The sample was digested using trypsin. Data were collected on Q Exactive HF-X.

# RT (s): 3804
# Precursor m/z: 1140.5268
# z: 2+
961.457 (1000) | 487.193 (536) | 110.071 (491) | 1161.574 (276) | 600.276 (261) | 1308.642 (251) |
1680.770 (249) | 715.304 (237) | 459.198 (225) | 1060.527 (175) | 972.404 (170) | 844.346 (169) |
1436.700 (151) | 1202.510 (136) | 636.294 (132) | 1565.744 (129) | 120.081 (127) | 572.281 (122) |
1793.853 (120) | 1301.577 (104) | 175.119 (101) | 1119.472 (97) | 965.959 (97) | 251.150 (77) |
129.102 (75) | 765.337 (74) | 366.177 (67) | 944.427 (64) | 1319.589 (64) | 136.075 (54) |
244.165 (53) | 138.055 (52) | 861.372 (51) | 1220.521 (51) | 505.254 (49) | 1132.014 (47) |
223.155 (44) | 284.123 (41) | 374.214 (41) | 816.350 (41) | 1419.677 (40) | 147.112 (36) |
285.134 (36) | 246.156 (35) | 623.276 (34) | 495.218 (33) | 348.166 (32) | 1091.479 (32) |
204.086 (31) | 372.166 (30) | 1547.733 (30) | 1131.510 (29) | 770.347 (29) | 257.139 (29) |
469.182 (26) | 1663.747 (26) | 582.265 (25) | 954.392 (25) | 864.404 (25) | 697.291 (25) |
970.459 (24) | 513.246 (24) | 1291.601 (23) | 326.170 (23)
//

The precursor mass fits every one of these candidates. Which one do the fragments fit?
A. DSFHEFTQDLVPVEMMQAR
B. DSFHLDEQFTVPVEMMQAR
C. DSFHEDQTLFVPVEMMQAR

B. Matched b and y fragment ions: 14 for A, 24 for B and 14 for C.

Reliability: firm, 99%
Annotation:
imm. H: 110.071
imm. F: 120.081
y1: 175.119
int HL-CO: 223.155
y2: 246.156
int HL: 251.150
int FH-CO: 257.139
int FH: 285.134
int PVE: 326.170
int HLD: 366.177
int SFH: 372.166
y3: 374.214
a4: 459.198
b4-H2O: 469.182
b4: 487.193
int HLDE: 495.218
y4: 505.254
int FHLD: 513.246
y10-H2O++: 572.281
b5-H2O: 582.265
b5: 600.276
y5: 636.294
b6-H2O: 697.291
b6: 715.304
y6: 765.337
a7: 816.350
b7: 844.346
y7: 864.404
y8-NH3: 944.427
b8-H2O: 954.392
y8: 961.457
y16++: 965.959
b8: 972.404
y9: 1060.527
a9: 1091.479
b9: 1119.472
parent-H2O++: 1131.510
parent-NH3++: 1132.014
y10: 1161.574
b10-H2O: 1202.510
b10: 1220.521
a11: 1291.601
b11-H2O: 1301.577
y11: 1308.642
b11: 1319.589
y12-NH3: 1419.677
y12: 1436.700
y13-H2O: 1547.733
y13: 1565.744
y14-NH3: 1663.747
y14: 1680.770
y15: 1793.853